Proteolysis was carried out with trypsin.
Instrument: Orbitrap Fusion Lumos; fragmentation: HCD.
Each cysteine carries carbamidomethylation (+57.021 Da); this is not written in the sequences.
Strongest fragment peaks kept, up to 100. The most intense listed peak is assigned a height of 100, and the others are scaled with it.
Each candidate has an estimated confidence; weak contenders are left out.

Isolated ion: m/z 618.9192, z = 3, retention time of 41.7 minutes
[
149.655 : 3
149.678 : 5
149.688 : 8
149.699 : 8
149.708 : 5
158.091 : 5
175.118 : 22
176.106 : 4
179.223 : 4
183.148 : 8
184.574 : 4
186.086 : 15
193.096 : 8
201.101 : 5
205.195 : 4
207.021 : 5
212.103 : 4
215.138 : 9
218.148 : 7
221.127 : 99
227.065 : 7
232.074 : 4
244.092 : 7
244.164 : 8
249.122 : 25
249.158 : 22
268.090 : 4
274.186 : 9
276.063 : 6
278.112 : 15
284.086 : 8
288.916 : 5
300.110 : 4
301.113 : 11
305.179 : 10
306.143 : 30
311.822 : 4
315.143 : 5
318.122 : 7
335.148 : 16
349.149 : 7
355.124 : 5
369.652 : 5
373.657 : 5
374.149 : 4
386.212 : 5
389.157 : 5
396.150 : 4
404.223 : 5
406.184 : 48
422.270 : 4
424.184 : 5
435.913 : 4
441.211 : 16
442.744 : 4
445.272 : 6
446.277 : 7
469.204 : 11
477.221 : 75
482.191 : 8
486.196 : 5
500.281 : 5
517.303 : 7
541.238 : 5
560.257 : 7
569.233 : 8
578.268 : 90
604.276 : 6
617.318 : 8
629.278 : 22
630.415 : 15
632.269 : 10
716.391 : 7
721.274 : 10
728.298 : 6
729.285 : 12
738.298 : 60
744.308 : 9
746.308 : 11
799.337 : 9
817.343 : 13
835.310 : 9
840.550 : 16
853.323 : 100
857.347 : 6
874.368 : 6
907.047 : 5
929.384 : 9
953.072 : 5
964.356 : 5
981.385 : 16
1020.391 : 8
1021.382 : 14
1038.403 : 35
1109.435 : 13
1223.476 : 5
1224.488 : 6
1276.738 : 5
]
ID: TFGYYNAGQDCTAACR
Confidence: firm, 99%
Could also be: none found
PTMs: only the fixed ones | Formula: C77H111N23O27S2 | Calculated mass: 1853.7461 Da | Error: -5.6 ppm | Matched intensity: 71% | Backbone bonds with an ion: 14 of 15 | Precursor neutral mass: 1853.736 Da | Stretches of unproven order: T1-F2
Peak labels: y1-17 = 158.09, y1 = 175.12, NA internal = 186.09, a2 = 221.13, AC internal = 232.07, QD internal = 244.09, b2 = 249.12, DC internal = 276.06, YN internal = 278.11, GQD internal = 301.11, b3 = 306.14, y2-17 = 318.12, y2 = 335.15, YNA internal = 349.15, y6(2+) = 369.65, y3-17 = 389.16, y3 = 406.18, a4 = 441.21, b4 = 469.20, y4 = 477.22, y8-18(2+) = 482.19, y5-18 = 560.26, y5 = 578.27, a5 = 604.28, b5 = 632.27, y6-17 = 721.27, b6-18 = 728.30, b6-17 = 729.29, y6 = 738.30, b6 = 746.31, b7-18 = 799.34, b7 = 817.34, y7-18 = 835.31, y7 = 853.32, b8-17 = 857.35, b8 = 874.37, y8-17 = 964.36, y8 = 981.39, y9-18 = 1020.39, y9-17 = 1021.38, y9 = 1038.40, y10 = 1109.44, y11 = 1223.48, y11 iso1 = 1224.49